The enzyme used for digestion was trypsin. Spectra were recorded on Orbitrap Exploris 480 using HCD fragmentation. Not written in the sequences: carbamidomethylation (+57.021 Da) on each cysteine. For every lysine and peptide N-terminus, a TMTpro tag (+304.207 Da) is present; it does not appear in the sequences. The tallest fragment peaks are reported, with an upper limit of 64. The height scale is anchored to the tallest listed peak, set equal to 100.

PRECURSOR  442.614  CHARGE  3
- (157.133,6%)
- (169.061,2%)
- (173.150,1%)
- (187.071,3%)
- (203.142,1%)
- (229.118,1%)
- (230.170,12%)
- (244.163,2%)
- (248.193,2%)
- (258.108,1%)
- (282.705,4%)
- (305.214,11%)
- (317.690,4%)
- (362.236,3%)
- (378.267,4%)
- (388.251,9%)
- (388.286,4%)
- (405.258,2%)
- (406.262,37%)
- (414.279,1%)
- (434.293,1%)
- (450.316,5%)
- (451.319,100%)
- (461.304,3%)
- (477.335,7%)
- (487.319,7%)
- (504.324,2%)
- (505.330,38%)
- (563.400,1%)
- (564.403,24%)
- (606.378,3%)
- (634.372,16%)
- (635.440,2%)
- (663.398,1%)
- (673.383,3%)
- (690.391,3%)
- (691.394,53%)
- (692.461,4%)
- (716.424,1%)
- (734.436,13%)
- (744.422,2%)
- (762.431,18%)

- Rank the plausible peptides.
  TVEGALK, 99%

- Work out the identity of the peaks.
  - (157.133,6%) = none
- (169.061,2%) = internal EG-H2O
- (173.150,1%) = none
- (187.071,3%) = internal EG
- (203.142,1%) = none
- (229.118,1%) = internal VE
- (230.170,12%) = none
- (244.163,2%) = none
- (248.193,2%) = none
- (258.108,1%) = internal EGA
- (282.705,4%) = y2++
- (305.214,11%) = whole tag
- (317.690,4%) = none
- (362.236,3%) = none
- (378.267,4%) = a1
- (388.251,9%) = none
- (388.286,4%) = none
- (405.258,2%) = none
- (406.262,37%) = b1
- (414.279,1%) = none
- (434.293,1%) = y1-NH3
- (450.316,5%) = none
- (451.319,100%) = y1
- (461.304,3%) = none
- (477.335,7%) = a2
- (487.319,7%) = b2-H2O
- (504.324,2%) = none
- (505.330,38%) = b2
- (563.400,1%) = none
- (564.403,24%) = y2
- (606.378,3%) = a3
- (634.372,16%) = b3
- (635.440,2%) = y3
- (663.398,1%) = a4
- (673.383,3%) = b4-H2O
- (690.391,3%) = none
- (691.394,53%) = b4
- (692.461,4%) = y4
- (716.424,1%) = none
- (734.436,13%) = a5
- (744.422,2%) = b5-H2O
- (762.431,18%) = b5

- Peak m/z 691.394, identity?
  The peak at m/z 691.394 is assigned to b4, which represents the first 4 residues (TVEG), charge 1+.

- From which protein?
  MICOS complex subunit MIC60 (IMMT, Q16891), residues 276 to 282.

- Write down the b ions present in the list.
  b1, b2, b3, b4 and b5.